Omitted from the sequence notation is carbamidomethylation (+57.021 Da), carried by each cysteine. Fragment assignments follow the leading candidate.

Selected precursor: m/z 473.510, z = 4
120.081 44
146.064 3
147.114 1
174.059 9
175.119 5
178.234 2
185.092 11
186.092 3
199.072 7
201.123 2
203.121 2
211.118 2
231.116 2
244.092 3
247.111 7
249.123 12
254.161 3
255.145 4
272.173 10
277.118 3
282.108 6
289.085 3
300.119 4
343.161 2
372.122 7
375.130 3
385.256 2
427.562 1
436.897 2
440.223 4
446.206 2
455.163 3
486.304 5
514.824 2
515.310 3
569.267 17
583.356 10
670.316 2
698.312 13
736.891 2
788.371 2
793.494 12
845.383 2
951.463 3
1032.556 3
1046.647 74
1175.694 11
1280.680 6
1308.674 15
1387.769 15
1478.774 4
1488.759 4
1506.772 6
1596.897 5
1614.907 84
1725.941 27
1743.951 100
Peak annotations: 120.081 [Imm-F], 175.119 [y1], 249.123 [a2], 254.161 [y2-H2O], 255.145 [y2-NH3], 272.173 [y2], 277.118 [b2], 385.256 [y3], 436.897 [b11^3+], 440.223 [internal ARPD], 486.304 [y4], 514.824 [y9-H2O^2+], 515.310 [y9-NH3^2+], 583.356 [y5], 793.494 [y7], 845.383 [b7], 1046.647 [y9], 1175.694 [y10], 1280.680 [a11], 1308.674 [b11], 1387.769 [y12], 1478.774 [a13], 1488.759 [b13-H2O], 1506.772 [b13], 1596.897 [y14-H2O], 1614.907 [y14], 1725.941 [y15-H2O], 1743.951 [y15]
Ranking:
1) FEARPDEPRPLPTLPR (firm)
Elemental formula: C85H135N25O24
Theoretical neutral mass: 1890.0112 Da
Bond coverage: 11 of 15
From protein: Transcriptional regulator ATRX homolog isoform X1 (LOC113495805, A0A7E5VQI4)
Residues: 1765-1780
Species: Trichoplusia ni

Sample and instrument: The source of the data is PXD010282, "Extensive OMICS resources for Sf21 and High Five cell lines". Species listed for the study: Spodoptera frugiperda and Trichoplusia ni. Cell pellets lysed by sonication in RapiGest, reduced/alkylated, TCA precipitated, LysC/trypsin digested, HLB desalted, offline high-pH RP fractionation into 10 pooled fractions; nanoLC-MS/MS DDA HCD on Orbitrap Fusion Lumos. Sample conditions: strain: High Five; material: cells; extract: tryptic peptides, high pH reversed-phase prefractionated; method: MaxQuant Andromeda peak list, HCD FTMS. The proteins underwent trypsin digestion. Peaks come from MaxQuant's processed lists, in which most multiply charged fragments are given as 1+.